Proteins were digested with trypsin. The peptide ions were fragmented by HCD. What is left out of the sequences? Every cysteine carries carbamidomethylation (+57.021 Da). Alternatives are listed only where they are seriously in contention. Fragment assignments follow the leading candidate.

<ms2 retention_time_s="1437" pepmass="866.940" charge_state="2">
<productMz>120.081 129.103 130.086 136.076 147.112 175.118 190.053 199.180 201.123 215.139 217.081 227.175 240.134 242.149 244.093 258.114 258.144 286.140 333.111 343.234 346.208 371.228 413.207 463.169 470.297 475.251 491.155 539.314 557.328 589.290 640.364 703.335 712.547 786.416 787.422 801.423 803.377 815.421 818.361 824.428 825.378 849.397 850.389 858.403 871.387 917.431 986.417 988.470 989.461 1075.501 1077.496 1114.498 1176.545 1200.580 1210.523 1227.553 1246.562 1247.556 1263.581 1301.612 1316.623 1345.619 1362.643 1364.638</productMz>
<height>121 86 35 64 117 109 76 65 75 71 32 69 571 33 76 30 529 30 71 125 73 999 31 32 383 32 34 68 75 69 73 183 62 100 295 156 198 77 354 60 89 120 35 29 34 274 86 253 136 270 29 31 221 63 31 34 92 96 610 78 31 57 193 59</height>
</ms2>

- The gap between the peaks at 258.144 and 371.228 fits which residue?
  Taking the difference yields 113.084, in agreement with leucine or isoleucine (L/I), residue mass 113.084.

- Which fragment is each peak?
  371.228  b3
1263.581  y12
240.134  b2-H2O
258.144  b2
470.297  b4
818.361  y7
917.431  y8
1075.501  y10
988.470  y9
1176.545  y11
1362.643  y13
703.335  y6
343.234  a3
147.112  y1
1247.556  y12-NH3 13C
1246.562  y12-NH3
129.103  y1-H2O
244.093  internal NE
557.328  b5
346.208  y3
640.364  b6-H2O
589.290  y5
227.175  internal LL
539.314  b5-H2O
199.180  internal LL-CO
1345.619  y13-NH3
130.086  y1-NH3
475.251  y4
286.140  internal AVD

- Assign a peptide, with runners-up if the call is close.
  (+43.01)-TLLVSTSAVDNNEAQK
Certainty: secure

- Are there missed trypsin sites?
  No, none.

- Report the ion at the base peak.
  The peak at m/z 371.228 comes from b3, that is, the first 3 residues (TLL), charge 1+.

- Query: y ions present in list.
  y1, y3, y4, y5, y6, y7, y8, y9, y10, y11, y12 and y13.